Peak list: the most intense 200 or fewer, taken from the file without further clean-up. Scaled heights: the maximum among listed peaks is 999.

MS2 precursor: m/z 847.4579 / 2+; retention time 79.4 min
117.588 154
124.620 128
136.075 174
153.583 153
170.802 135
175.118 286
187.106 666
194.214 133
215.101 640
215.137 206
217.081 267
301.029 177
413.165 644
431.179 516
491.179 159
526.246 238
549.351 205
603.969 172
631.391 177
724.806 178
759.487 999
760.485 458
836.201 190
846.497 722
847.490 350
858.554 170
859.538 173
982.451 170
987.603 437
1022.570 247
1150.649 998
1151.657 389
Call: DVDTIYEVPIVFRK
Confidence in the match: confident
Runners-up: none in contention
Modified residues: none
Elemental formula: C79H124N18O23
Mass error: -4.4 ppm
Cleavages seen: 7 of 13
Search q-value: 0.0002
Species: Nitrospira moscoviensis
Assignments:
  136.075 imm Y
  187.106 a2
  215.101 b2
  217.081 internal DT
  413.165 b4-18
  431.179 b4
  526.246 b5-18
  549.351 y4
  759.487 y6
  760.485 y6 M+1
  858.554 y7
  987.603 y8
  1150.649 y9
  1151.657 y9 M+1

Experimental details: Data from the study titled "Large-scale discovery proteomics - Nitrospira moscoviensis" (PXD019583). This sample is of Nitrospira moscoviensis origin. Enzyme: trypsin. The spectra were recorded on Q Exactive.